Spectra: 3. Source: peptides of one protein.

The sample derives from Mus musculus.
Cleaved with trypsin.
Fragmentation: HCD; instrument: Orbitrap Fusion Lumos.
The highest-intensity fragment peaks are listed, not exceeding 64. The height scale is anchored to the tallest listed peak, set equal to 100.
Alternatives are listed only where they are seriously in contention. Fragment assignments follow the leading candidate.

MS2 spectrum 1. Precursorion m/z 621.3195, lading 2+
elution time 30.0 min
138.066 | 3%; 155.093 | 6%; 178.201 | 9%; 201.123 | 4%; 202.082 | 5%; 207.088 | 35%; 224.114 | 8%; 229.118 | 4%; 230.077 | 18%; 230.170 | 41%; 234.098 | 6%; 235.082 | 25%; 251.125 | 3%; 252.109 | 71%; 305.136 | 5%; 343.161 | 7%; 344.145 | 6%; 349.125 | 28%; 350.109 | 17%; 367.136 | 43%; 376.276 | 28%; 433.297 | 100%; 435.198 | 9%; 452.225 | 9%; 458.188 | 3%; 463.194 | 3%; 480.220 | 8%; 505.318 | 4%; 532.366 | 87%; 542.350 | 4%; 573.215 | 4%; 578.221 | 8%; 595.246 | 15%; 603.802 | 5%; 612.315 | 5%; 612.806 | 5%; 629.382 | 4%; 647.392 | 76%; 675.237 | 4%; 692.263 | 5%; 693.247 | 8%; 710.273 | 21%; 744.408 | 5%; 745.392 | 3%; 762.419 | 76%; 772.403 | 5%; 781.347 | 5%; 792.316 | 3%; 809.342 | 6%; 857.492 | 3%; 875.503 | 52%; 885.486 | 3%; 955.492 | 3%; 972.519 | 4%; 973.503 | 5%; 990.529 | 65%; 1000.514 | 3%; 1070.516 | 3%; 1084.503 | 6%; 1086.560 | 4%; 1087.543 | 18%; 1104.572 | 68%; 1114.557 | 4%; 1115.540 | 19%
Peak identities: 201.123 [internal DL-CO] | 202.082 [internal ND-CO] | 224.114 [a2] | 229.118 [internal DL] | 230.077 [internal ND] | 230.170 [intact tag] | 234.098 [b2-H2O] | 235.082 [b2-NH3] | 252.109 [b2] | 343.161 [internal NDL] | 344.145 [internal DLD] | 349.125 [b3-H2O] | 350.109 [b3-NH3] | 367.136 [b3] | 376.276 [y1] | 433.297 [y2] | 452.225 [a4] | 458.188 [internal NDLD] | 463.194 [b4-NH3] | 480.220 [b4] | 532.366 [y3] | 578.221 [b5-NH3] | 595.246 [b5] | 612.315 [p-H2O++] | 612.806 [p-NH3++] | 629.382 [y4-H2O] | 647.392 [y4] | 692.263 [b6-H2O] | 693.247 [b6-NH3] | 710.273 [b6] | 744.408 [y5-H2O] | 745.392 [y5-NH3] | 762.419 [y5] | 781.347 [a7] | 792.316 [b7-NH3] | 809.342 [b7] | 857.492 [y6-H2O] | 875.503 [y6] | 972.519 [y7-H2O] | 973.503 [y7-NH3] | 990.529 [y7] | 1086.560 [y8-H2O] | 1087.543 [y8-NH3] | 1104.572 [y8]
Possible identities:
1) HNDLDDVGK(+229.16) 99%

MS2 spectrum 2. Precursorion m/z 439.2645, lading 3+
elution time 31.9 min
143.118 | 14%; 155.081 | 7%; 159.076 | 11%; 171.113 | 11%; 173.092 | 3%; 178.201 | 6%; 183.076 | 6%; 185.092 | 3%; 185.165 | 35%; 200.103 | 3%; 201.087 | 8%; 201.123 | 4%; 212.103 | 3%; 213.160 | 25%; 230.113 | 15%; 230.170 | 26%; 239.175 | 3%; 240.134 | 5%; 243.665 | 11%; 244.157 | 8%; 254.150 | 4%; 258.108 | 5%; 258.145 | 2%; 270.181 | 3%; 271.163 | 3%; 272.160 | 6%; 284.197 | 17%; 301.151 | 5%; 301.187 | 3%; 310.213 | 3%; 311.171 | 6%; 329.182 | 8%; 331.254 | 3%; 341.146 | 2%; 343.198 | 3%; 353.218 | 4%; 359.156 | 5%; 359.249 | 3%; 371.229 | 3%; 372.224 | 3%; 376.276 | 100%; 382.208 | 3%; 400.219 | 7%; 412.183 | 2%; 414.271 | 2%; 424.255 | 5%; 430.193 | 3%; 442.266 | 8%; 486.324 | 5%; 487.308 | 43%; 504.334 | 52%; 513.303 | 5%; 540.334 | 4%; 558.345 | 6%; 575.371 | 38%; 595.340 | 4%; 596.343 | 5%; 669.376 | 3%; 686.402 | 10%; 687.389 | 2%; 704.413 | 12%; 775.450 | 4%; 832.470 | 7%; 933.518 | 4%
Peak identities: 143.118 [internal VA-CO] | 159.076 [internal TG] | 171.113 [internal VA] | 173.092 [internal AE-CO] | 183.076 [internal AE-H2O] | 185.165 [a2] | 200.103 [internal AQ] | 201.087 [internal AE] | 201.123 [internal VT] | 212.103 [internal TGA-H2O] | 213.160 [b2] | 230.113 [internal TGA] | 230.170 [intact tag] | 240.134 [internal VTG-H2O] | 244.157 [y2-NH3++] | 254.150 [internal AVT-H2O] | 258.108 [internal GAE] | 258.145 [internal VTG] | 270.181 [internal VAV] | 272.160 [internal AVT] | 284.197 [b3] | 329.182 [internal AVTG] | 359.156 [internal TGAE] | 359.249 [y1-NH3] | 371.229 [internal VAVT] | 376.276 [y1] | 486.324 [y2-H2O] | 487.308 [y2-NH3] | 504.334 [y2] | 558.345 [y3-NH3] | 575.371 [y3] | 686.402 [y4-H2O] | 687.389 [y4-NH3] | 704.413 [y4] | 775.450 [y5] | 832.470 [y6] | 933.518 [y7]
Possible identities:
1) IVAVTGAEAQK(+229.16) 99%

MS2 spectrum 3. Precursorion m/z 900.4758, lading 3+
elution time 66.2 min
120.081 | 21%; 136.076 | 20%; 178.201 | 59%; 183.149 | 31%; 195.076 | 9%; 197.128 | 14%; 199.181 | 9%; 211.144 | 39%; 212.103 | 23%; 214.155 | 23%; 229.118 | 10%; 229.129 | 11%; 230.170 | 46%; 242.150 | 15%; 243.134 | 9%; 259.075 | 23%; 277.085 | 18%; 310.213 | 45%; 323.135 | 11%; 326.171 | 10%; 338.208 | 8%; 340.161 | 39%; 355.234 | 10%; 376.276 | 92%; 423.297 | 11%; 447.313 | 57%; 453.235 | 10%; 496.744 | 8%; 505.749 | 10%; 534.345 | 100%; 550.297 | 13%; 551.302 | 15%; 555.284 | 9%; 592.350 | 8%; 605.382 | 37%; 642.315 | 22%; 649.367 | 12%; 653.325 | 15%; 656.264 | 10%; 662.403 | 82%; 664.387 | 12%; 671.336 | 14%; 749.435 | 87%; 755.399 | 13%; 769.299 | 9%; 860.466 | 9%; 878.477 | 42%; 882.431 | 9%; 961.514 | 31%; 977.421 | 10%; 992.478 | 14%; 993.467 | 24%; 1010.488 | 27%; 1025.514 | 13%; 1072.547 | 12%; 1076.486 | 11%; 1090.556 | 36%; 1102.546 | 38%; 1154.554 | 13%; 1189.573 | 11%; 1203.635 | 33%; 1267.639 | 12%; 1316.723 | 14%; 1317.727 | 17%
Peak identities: 183.149 [internal PL-CO] | 211.144 [internal PL] | 212.103 [internal NP] | 214.155 [a2] | 229.118 [internal ID] | 230.170 [intact tag] | 242.150 [b2] | 243.134 [internal LE] | 259.075 [internal EM(+15.99)-H2O] | 277.085 [internal EM(+15.99)] | 310.213 [internal PLV] | 338.208 [b3-NH3] | 340.161 [internal PNQ] | 355.234 [b3] | 376.276 [y1] | 423.297 [internal PLVI] | 447.313 [y2] | 453.235 [b4-NH3] | 534.345 [y3] | 550.297 [internal PNQPL] | 605.382 [y4] | 649.367 [internal PNQPLV] | 653.325 [b6-H2O] | 662.403 [y5] | 671.336 [b6] | 749.435 [y6] | 860.466 [y7-H2O] | 878.477 [y7] | 882.431 [b8] | 961.514 [y8-CH4SO] | 992.478 [b9-H2O] | 993.467 [b9-NH3] | 1010.488 [b9] | 1025.514 [y8] | 1090.556 [y9-CH4SO] | 1154.554 [y9] | 1203.635 [y10-CH4SO] | 1267.639 [y10] | 1316.723 [y11-CH4SO] | 1317.727 [y11-CH4SO M+1]
Possible identities:
1) QLIDSNPNQPLVILEM(+15.99)ESGASAK(+229.16) 99%

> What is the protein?
Alanine--tRNA ligase, cytoplasmic (Aars1, Q8BGQ7).

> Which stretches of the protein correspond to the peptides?
HNDLDDVGK (82-90), IVAVTGAEAQK (752-762), QLIDSNPNQPLVILEMESGASAK (847-869).

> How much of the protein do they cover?
The sequence coverage is 43 of 968 residues, equal to 4%.